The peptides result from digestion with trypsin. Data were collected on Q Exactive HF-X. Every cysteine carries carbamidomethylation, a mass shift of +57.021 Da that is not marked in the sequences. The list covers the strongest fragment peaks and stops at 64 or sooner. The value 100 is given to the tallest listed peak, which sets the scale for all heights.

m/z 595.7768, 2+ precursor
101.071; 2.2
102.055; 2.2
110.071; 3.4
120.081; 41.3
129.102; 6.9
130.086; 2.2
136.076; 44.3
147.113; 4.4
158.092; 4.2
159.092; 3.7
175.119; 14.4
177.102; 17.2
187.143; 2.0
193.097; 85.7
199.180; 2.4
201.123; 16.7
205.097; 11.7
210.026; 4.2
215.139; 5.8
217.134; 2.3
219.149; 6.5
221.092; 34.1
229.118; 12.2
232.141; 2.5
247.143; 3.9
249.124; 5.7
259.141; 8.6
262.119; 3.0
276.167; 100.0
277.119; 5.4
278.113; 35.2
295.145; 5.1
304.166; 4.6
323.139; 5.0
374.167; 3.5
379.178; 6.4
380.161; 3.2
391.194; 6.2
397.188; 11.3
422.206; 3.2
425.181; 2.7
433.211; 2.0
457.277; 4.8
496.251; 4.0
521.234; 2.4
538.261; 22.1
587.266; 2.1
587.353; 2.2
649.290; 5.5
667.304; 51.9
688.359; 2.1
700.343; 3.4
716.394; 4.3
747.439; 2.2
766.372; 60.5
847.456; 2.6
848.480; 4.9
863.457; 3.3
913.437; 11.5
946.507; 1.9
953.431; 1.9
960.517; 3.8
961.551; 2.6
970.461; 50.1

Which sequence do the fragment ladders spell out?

A precursor at m/z 595.7768 with charge 2+ means a neutral mass of 1189.539 Da.

The y-ion series, read from the C-terminus, with a start of 19.018 (water plus a proton):
y1 175.119: +156.101 = R
y2 276.167: +101.048 = T
y3 391.194: +115.027 = possibly D
y4 538.261: +147.067 = F
y5 667.304: +129.043 = E
y6 766.372: +99.068 = V
y7 913.437: +147.065 = F
y8 970.461: +57.024 = G
The last y ion falls 220.09 short of MH+, which corresponds to possibly G + Y (order not shown)

Take a proton (1.007) as the start and read the b series from the N-terminus:
b2 221.092: +220.085 = possibly G + Y (order not shown)
b3 278.113: +57.021 = G
b4 425.181: +147.068 = F

Reading, N- to C-terminus: <220.085>GFVEF<115.027>TR (unresolved stretches are given as masses).

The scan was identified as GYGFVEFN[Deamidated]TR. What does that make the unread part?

GY weighs 220.085, for the gap of 220.085.
N[Deamidated] weighs 115.027, for the gap of 115.027.
Total: 1189.540 Da calculated, 1189.539 Da from the precursor.

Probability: 99%
Assigned peaks: 175.119 (y1); 276.167 (y2); 391.194 (y3); 538.261 (y4); 667.304 (y5); 766.372 (y6); 913.437 (y7); 970.461 (y8); 221.092 (b2); 278.113 (b3); 425.181 (b4); 158.092 (y1-NH3); 259.141 (y2-NH3); 374.167 (y3-NH3); 521.234 (y4-NH3); 649.290 (y5-H2O); 953.431 (y8-NH3); 193.097 (a2); 397.188 (a4); 587.266 (precursor-NH3++); 177.102 (internal GF-CO); 201.123 (internal VE-CO); 205.097 (internal GF); 219.149 (internal FV-CO); 229.118 (internal VE); 247.143 (internal FV); 249.124 (internal EF-CO); 277.119 (internal EF); 304.166 (internal GFV); 433.211 (internal GFVE); 102.055 (Imm-E); 120.081 (Imm-F); 136.076 (Imm-Y)